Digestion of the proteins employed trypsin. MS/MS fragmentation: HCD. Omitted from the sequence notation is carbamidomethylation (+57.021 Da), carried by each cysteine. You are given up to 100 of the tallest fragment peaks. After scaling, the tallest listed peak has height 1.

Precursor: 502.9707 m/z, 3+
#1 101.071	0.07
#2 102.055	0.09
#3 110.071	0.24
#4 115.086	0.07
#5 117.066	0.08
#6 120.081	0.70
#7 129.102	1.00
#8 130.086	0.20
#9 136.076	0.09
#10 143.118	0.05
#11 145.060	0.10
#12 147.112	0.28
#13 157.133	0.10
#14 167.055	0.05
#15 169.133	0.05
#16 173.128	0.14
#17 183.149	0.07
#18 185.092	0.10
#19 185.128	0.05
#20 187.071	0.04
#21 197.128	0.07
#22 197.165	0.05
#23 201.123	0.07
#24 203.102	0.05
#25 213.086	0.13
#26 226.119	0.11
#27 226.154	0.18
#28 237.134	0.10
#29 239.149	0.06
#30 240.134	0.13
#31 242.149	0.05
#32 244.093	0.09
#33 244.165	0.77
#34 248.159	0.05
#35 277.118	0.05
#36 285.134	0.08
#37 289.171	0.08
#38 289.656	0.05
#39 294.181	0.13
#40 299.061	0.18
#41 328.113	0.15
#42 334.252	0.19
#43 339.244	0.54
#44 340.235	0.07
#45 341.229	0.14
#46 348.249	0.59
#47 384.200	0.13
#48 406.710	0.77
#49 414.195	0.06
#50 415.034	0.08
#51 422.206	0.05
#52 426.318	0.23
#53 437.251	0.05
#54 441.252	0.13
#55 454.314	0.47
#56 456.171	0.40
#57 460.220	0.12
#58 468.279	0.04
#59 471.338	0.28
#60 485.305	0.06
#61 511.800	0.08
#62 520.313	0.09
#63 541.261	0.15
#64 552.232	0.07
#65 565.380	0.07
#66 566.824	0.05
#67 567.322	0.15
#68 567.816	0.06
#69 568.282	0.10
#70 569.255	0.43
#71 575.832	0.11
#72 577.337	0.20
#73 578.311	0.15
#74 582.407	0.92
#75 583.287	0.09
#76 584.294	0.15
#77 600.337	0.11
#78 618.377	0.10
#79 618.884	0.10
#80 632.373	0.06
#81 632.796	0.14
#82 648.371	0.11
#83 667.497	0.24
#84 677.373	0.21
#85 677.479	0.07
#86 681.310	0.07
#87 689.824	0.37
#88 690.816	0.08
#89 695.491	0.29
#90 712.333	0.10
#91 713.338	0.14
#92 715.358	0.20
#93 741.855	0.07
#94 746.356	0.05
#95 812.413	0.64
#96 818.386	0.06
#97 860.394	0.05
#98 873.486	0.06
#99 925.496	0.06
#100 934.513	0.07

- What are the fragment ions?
  147.112,y(1)+ +K
244.165,y(2)+ +P
485.305,y(4)+ +QI
600.337,y(5)+ +D
715.358,y(6)+ +D
812.413,y(7)+ +P
406.710,y(7)++
925.496,y(8)+ +L
341.229,b(3)+ +RLA
454.314,b(4)+ +I
582.407,b(5)+ +K
695.491,b(6)+ +L
348.249,b(6)++
511.800,b(9)++ +PDD
575.832,b(10)++ +Q
632.373,b(11)++ +I
129.102,y(1)-H2O+
130.086,y(1)-NH3+
226.154,y(2)-H2O+
468.279,y(4)-NH3+
565.380,b(5)-NH3+
677.479,b(6)-H2O+
339.244,b(6)-H2O++
566.824,b(10)-H2O++
567.322,b(10)-NH3++
426.318,a(4)+
667.497,a(6)+
328.113,int PDD
456.171,int PDDQ
569.255,int PDDQI
101.071,imm Q

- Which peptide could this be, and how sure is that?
  RLAIKLPDDQIPK (0.99)

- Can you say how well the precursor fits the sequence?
  Theoretical m/z = 502.9716, thus error = -1.8 ppm.

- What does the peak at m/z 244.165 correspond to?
  mz=244.165; ion=y(2)+; description=the last 2 residues (PK), charge 1+